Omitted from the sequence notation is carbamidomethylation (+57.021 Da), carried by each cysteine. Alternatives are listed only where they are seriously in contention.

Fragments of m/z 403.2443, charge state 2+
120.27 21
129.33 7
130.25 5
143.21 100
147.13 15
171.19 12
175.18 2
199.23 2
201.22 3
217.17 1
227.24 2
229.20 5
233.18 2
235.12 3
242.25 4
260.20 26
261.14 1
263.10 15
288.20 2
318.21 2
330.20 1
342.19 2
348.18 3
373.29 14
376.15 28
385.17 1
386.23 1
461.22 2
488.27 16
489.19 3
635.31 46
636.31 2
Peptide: GLFDILK
Chance of being right: 99%
Mods: none
Formula: C39H64N8O10
Calculated mass: 804.4745 Da
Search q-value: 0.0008
Source protein: Uncharacterized protein (SPN3US_0225, G5DEW8)
Location: 2-8
Taxon: Salmonella phage
Assignments: 147.13 [y1 +K] | 260.20 [y2 +L] | 373.29 [y3 +I] | 488.27 [y4 +D] | 635.31 [y5 +F] | 171.19 [b2 +GL] | 242.25 [y2-H2O] | 143.21 [a2] | 120.27 [imm(F)] | 489.19 [y4 isotope] | 636.31 [y5 isotope]

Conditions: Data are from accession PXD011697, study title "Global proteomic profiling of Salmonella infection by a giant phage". Derived from Salmonella phage SPN3US. The sample: material: cells; medium: M9CA medium with glucose. Cleavage enzyme: trypsin. Tandem mass spectra were obtained on Orbitrap Fusion Lumos. MS2 resolution: low (0.5 m/z tolerance).